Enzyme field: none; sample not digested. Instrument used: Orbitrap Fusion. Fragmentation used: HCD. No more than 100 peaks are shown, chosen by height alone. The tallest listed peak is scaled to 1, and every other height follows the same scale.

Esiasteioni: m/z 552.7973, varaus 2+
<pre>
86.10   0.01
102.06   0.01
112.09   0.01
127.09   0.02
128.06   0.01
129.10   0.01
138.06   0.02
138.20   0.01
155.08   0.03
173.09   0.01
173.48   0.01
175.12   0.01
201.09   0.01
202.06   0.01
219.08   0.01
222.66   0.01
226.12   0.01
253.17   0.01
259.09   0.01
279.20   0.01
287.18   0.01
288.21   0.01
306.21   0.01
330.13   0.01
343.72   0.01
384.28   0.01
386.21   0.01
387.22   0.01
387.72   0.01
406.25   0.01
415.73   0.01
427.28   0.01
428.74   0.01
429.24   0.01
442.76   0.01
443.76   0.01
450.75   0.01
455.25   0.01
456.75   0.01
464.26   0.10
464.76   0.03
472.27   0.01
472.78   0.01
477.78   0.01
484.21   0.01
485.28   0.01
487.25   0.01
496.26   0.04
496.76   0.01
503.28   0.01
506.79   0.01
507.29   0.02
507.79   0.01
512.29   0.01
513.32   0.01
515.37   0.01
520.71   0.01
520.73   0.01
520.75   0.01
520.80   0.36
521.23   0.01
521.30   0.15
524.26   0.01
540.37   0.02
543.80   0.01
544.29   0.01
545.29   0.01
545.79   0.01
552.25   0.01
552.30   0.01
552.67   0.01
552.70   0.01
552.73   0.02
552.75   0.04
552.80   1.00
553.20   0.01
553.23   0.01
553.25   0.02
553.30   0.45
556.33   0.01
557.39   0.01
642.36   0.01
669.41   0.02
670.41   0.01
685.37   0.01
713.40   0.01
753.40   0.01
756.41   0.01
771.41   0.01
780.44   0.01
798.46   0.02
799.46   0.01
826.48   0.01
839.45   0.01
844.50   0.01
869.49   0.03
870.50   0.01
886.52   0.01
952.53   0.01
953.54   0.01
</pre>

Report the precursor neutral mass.
1103.580 Da, where the mass equals 2 times (m/z − 1.00728).

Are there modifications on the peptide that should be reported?
Yes, list oxidation on M2.

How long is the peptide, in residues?
Number of residues: 9.

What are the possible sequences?
AM(ox)AEEIRRL (0.99)

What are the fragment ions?
86.10 is L/I immonium, 102.06 is E immonium, 112.09 is R-NH3 immonium, 155.08 is b2-CH4SO, 219.08 is b2, 226.12 is b3-CH4SO, 279.20 is y4++, 288.21 is y2, 343.72 is y5++, 427.28 is y3-NH3, 443.76 is y7++, 484.21 is b5-CH4SO, 487.25 is b8++, 520.80 is precursor-CH4SO++, 521.30 is precursor-CH4SO++ M+1, 540.37 is y4-NH3, 543.80 is precursor-H2O++, 552.80 is precursor++, 557.39 is y4, 669.41 is y5-NH3, 670.41 is y5-NH3 M+1, 753.40 is b7-CH4SO, 798.46 is y6-NH3, 799.46 is y6-NH3 M+1, 869.49 is y7-NH3, 870.50 is y7-NH3 M+1, 886.52 is y7

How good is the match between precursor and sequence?
The calculated value is m/z 552.7951, and the resulting error is +3.9 ppm.

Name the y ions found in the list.
y2, y4, y5 and y7.

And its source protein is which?
Mitofusin-2 (MFN2, O95140), residues 433 to 441.

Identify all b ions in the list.
b2 and b8.